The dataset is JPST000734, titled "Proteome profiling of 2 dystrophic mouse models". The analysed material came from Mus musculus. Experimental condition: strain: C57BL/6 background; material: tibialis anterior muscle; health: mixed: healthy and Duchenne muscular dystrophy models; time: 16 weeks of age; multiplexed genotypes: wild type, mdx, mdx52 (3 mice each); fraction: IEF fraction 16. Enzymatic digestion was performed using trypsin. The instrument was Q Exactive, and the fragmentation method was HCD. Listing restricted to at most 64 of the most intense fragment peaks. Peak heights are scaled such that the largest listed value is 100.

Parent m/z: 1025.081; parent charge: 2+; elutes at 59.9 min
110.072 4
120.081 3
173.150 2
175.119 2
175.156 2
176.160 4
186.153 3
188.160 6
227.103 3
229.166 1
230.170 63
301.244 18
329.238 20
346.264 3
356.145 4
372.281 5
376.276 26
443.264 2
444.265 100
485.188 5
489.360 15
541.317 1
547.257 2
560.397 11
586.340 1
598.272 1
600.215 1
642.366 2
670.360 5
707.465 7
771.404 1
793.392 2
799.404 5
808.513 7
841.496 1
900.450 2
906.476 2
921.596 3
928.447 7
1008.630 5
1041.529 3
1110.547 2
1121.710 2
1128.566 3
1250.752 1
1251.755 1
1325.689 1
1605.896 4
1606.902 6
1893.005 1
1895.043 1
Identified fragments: [(376.28, "y1"), (489.36, "y2"), (560.40, "y3"), (707.47, "y4"), (808.51, "y5"), (921.60, "y6"), (1008.63, "y7"), (1121.71, "y8"), (1250.75, "y9"), (1605.90, "y12"), (329.24, "b1"), (444.27, "b2"), (541.32, "b3"), (670.36, "b4"), (799.40, "b5"), (928.45, "b6"), (1041.53, "b7"), (1128.57, "b8"), (1110.55, "b8-H2O"), (301.24, "a1"), (642.37, "a4"), (771.40, "a5"), (900.45, "a6"), (227.10, "int(PE)"), (356.15, "int(PEE)"), (485.19, "int(PEEE)"), (598.27, "int(PEEEL)"), (120.08, "immonium F"), (230.17, "whole tag"), (1251.76, "y9 13C"), (1606.90, "y12 13C")]
Call: (+229.16)-VDPEEELSLTFALK(+229.16) (prob. 0.99)
Molecular formula: C88[13C]8H155N17[15N]2O29
Explained intensity: 88%
Bonds covered: 13 of 13
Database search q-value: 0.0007
From protein: Tripeptidyl-peptidase 1 (Tpp1, O89023)
Position in protein: 41-54
Species: Mus musculus
Observed mass: 2048.147 Da
Order not shown by the fragments: none